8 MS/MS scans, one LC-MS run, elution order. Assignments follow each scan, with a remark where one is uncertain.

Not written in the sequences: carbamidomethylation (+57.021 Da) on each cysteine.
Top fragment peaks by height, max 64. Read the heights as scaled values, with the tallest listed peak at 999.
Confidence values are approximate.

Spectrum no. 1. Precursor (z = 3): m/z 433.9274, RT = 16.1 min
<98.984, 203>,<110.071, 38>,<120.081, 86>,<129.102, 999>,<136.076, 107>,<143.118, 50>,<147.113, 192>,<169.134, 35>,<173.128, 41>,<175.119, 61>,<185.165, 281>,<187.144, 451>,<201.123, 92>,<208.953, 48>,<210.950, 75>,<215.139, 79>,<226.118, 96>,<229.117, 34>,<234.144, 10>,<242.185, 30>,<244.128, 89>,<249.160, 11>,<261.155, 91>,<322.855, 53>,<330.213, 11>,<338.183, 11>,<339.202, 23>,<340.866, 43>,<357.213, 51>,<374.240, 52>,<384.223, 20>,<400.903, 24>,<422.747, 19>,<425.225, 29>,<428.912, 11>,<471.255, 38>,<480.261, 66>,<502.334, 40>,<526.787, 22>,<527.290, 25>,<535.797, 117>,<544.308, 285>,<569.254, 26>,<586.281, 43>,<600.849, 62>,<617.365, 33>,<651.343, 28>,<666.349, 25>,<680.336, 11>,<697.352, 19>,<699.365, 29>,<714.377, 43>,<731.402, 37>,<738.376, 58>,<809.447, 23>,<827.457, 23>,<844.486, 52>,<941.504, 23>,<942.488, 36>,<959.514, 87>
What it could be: none found

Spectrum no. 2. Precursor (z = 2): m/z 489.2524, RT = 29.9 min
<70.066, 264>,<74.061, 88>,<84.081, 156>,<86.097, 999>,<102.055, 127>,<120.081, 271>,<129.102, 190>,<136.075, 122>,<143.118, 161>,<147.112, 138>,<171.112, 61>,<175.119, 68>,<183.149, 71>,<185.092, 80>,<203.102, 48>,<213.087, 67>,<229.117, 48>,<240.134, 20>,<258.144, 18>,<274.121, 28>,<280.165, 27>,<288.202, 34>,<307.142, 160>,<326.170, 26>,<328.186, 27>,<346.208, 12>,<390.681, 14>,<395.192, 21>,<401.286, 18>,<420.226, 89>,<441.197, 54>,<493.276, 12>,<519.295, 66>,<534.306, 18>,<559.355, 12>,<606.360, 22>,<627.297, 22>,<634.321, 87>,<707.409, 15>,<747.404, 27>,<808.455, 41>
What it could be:
* ETLDVLCK (confidence 0.99)
Error: +0.3 ppm | Organism: Bos taurus
Annotated peaks: y1 147.11 | y2 307.14 | y3 420.23 | y4 519.30 | y5 634.32 | y6 747.40 | y1-18 129.10 | b2-18 213.09 | b3-18 326.17 | b4-18 441.20 | a1 102.06 | a2 203.10 | LD internal 229.12 | LC internal 274.12 | LDV internal 328.19 | imm(T) 74.06 | imm(K-17) 84.08 | imm(L/I) 86.10

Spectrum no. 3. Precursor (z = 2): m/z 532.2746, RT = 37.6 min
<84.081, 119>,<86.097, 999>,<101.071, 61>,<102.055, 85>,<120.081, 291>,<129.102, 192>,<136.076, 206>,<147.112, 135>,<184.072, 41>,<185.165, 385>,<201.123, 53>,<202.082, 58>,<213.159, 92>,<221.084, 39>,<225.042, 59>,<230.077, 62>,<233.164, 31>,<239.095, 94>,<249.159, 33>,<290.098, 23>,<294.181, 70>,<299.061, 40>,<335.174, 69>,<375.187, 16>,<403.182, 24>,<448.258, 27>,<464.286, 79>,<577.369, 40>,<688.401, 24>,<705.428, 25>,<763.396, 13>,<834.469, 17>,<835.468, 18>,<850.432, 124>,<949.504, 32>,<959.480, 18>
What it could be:
* NDEQLGLFK (confidence 0.99)
Error: +0.1 ppm | Organism: Bos taurus
Annotated peaks: y1 147.11 | y2 294.18 | y4 464.29 | y5 577.37 | y6 705.43 | y7 834.47 | y8 949.50 | b2 230.08 | y1-18 129.10 | y6-17 688.40 | a2 202.08 | imm(K-17) 84.08 | imm(L/I) 86.10 | imm(Q) 101.07 | imm(E) 102.06 | imm(F) 120.08 | y7+i 835.47
Probably co-isolated: LVSSDIIGMK [z=2] - b2 213.16 | y3 335.17 | y4 448.26 | y7 763.40 | y8 850.43

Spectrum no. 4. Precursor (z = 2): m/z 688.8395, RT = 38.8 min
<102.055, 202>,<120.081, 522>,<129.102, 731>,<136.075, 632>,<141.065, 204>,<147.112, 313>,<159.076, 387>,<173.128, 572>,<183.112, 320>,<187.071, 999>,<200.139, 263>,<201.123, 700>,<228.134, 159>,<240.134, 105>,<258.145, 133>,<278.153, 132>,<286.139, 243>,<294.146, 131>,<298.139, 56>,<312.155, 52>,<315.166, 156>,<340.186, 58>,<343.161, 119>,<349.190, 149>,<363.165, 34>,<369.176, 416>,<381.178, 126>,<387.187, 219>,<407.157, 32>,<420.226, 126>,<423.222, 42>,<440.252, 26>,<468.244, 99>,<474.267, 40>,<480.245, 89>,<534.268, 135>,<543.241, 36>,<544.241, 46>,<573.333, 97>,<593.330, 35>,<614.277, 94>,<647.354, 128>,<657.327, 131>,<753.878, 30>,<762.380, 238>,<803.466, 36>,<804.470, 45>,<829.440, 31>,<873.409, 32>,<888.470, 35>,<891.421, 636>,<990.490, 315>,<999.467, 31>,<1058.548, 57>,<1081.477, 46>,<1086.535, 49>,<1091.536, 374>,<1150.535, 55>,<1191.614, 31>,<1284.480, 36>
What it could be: not identified

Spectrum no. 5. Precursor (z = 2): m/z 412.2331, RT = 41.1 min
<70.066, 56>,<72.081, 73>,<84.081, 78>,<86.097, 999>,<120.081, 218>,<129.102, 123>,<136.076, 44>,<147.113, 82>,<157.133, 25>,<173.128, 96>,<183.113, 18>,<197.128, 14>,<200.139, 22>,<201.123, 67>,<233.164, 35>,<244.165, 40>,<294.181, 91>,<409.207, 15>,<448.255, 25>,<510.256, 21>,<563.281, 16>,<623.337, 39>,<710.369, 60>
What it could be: no peptide assigned

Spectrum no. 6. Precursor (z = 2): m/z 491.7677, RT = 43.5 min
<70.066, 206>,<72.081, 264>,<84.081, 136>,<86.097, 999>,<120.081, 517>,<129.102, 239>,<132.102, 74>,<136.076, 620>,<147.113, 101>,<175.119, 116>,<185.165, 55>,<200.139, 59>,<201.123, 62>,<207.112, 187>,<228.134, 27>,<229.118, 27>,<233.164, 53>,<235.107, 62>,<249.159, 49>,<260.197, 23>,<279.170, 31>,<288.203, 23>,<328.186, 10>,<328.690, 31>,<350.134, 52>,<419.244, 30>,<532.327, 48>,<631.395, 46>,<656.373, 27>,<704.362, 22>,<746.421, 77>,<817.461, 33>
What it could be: not identified

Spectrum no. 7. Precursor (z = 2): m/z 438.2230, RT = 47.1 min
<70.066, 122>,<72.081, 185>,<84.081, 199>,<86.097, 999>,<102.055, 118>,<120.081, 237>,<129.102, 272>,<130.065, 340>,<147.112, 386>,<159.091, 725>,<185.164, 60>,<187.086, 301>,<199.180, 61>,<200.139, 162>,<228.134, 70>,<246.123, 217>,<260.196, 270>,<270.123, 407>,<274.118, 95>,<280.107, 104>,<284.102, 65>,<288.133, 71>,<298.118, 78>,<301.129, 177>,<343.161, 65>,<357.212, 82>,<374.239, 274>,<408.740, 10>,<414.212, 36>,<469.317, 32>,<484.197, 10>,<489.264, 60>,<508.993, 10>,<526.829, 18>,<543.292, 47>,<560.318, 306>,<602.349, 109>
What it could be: no peptide assigned

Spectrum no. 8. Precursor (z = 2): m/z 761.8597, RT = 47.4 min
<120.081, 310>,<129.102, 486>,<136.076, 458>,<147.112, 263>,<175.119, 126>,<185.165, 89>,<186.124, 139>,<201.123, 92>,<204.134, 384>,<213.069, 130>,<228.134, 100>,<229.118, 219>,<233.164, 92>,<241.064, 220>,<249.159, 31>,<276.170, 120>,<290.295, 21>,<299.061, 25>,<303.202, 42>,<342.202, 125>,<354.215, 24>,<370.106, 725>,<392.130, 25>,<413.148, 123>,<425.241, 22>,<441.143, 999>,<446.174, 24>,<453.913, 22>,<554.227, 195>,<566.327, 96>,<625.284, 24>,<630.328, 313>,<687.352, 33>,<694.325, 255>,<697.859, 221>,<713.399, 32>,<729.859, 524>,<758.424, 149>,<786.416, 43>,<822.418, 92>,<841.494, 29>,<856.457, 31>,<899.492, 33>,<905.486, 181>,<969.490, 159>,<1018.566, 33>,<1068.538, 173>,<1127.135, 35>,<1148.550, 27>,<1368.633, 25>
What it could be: no peptide assigned

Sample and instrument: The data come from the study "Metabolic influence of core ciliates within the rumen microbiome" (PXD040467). Derived from Bos taurus. The proteins underwent trypsin digestion. Instrument | Q Exactive HF.